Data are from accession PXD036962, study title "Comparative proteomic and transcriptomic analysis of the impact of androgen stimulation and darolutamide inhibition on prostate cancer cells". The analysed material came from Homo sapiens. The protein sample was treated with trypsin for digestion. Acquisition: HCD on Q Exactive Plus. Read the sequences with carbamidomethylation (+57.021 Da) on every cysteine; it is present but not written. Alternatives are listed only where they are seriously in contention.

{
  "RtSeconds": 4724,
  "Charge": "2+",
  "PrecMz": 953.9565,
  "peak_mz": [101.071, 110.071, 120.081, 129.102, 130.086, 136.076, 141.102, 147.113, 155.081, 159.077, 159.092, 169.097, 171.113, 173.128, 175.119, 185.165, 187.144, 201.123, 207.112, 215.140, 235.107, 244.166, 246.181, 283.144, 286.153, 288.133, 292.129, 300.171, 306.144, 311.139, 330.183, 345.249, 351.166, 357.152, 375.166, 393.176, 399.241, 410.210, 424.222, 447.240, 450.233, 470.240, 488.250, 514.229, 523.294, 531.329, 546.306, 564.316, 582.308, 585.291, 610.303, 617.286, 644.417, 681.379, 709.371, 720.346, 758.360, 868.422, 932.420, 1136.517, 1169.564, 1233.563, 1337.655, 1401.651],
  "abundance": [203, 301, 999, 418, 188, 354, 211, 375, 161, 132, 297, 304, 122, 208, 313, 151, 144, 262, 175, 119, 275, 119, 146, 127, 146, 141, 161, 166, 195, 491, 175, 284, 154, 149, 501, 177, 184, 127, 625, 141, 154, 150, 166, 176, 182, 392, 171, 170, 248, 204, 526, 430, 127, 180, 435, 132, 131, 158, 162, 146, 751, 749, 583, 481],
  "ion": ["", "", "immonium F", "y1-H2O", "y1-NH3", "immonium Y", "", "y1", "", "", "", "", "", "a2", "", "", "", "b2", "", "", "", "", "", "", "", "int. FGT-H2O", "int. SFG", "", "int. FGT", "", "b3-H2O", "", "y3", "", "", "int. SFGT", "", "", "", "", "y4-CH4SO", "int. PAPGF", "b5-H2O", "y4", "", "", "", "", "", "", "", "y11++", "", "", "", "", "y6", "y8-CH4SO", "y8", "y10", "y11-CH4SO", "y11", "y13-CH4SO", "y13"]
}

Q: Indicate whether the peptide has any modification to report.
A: Yes, as follows: oxidation on M17.

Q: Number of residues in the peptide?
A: The peptide is 18 residues long.

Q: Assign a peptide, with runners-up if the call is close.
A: ISFGTPAPGFSSMLYGM[+15.9949]K - firm

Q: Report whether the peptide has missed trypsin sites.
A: The peptide contains none.

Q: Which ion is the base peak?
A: It is immonium F at m/z 120.081: the immonium ion of phenylalanine.

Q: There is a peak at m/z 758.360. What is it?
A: m/z 758.360, ion y6, the last 6 residues (MLYGMK), charge 1+.

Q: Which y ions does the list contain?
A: y1, y3, y4, y6, y8, y10, y11 and y13.